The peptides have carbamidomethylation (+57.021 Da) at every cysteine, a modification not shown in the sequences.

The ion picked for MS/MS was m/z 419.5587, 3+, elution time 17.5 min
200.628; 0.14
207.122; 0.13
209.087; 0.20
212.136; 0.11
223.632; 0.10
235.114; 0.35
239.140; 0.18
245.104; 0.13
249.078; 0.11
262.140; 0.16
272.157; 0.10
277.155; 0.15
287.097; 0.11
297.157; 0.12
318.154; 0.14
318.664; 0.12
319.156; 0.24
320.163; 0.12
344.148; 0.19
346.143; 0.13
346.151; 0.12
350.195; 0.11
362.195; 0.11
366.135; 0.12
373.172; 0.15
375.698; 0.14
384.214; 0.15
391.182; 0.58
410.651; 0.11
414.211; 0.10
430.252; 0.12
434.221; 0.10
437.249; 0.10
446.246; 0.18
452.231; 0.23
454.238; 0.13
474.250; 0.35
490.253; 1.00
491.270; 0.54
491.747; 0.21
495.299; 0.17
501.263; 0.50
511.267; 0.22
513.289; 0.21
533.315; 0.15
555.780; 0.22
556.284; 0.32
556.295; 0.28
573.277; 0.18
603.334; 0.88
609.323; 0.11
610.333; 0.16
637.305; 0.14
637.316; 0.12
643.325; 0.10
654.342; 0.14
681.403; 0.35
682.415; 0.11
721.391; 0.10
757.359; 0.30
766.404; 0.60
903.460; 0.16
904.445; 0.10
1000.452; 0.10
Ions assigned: y2 262.14, internal-YI 277.16, b5-H2O(2+) 318.66, b5-NH3(2+) 319.16, internal-VED 344.15, y3-H2O 373.17, b6-NH3(2+) 375.70, b6(2+) 384.21, y3 391.18, internal-HYI 414.21, y7(2+) 452.23, b4-NH3 474.25, y4 490.25, b4 491.27, y8-H2O(2+) 491.75, internal-PHYI 511.27, b9(2+) 555.78, y9-NH3(2+) 556.28, y5 603.33, internal-PHYIV 610.33, b5-NH3 637.31, b5 654.34, y6 766.40, y7 903.46
Leading candidate: KQPHYIVEDK, 99%
PTMs: none
Molecular formula: C57H89N15O17
Theoretical neutral mass: 1255.6561 Da
Share of listed intensity explained: 53%
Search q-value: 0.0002
Source protein: 4Fe-4S ferredoxin-type domain-containing protein (NEF87_001208, A0ABY6HN34)
Residues: 614-623
Precursor neutral mass: 1255.654 Da
Order not shown by the fragments: K1-P3

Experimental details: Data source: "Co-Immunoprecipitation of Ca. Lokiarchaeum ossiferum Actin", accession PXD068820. Sample organism: Candidatus Lokiarchaeum ossiferum. Sample conditions: material: formaldehyde-crosslinked cell lysate; treatment: IgG beads (control); extract: immunoprecipitation, on-bead digest. Enzyme: trypsin. The measurements were made on timsTOF HT.